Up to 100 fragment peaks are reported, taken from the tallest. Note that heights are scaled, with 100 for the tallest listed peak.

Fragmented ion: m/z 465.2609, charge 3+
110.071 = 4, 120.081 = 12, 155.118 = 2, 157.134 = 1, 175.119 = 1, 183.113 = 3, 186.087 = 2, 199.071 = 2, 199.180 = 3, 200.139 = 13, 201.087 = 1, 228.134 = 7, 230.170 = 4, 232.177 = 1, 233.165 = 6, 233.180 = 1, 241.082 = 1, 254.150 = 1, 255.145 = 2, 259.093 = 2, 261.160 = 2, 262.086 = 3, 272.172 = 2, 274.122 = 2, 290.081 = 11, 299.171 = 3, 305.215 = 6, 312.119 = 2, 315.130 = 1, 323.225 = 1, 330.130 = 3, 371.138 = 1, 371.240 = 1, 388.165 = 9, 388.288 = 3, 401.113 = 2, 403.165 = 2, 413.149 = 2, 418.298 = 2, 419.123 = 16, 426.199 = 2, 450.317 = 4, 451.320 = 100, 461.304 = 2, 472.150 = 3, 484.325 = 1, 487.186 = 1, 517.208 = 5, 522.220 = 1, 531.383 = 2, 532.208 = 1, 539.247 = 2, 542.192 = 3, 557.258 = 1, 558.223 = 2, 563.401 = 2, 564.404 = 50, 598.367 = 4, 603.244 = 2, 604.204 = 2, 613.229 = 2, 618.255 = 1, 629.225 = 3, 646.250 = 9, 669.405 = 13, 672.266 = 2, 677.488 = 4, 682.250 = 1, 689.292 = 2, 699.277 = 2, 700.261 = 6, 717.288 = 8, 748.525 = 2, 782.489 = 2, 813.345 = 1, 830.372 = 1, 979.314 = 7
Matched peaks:
451.320 → y1+
564.404 → y2+
677.488 → y3+
748.525 → y4+
228.134 → b2+
388.165 → b3+
517.208 → b4+
646.250 → b5+
717.288 → b6+
830.372 → b7+
371.138 → b3-NH3+
629.225 → b5-NH3+
699.277 → b6-H2O+
700.261 → b6-NH3+
813.345 → b7-NH3+
200.139 → a2+
618.255 → a5+
689.292 → a6+
201.087 → int(EA)
241.082 → int(EE-H2O)
259.093 → int(EE)
262.086 → int(C(cam)E-CO)
274.122 → int(LC(cam))
290.081 → int(C(cam)E)
312.119 → int(EEA-H2O)
330.130 → int(EEA)
401.113 → int(C(cam)EE-H2O)
403.165 → int(LC(cam)E)
419.123 → int(C(cam)EE)
532.208 → int(LC(cam)EE)
305.215 → whole tag
Sequence: NLC(cam)EEALLK(tmtpro) (confidence 99%)
Modifications: carbamidomethylation on C3 and a TMTpro tag on K9
Calculated monoisotopic mass: 1392.7607 Da
Matched intensity: 69%
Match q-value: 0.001
Organism: Rattus norvegicus
Measured neutral mass: 1392.761 Da
Residues whose order the peaks leave open: N1-L2

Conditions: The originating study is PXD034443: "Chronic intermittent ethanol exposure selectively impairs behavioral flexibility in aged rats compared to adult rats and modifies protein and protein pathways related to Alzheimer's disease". Sampled organism(s): Rattus norvegicus. The sample was digested using trypsin. Instrument = Q Exactive HF.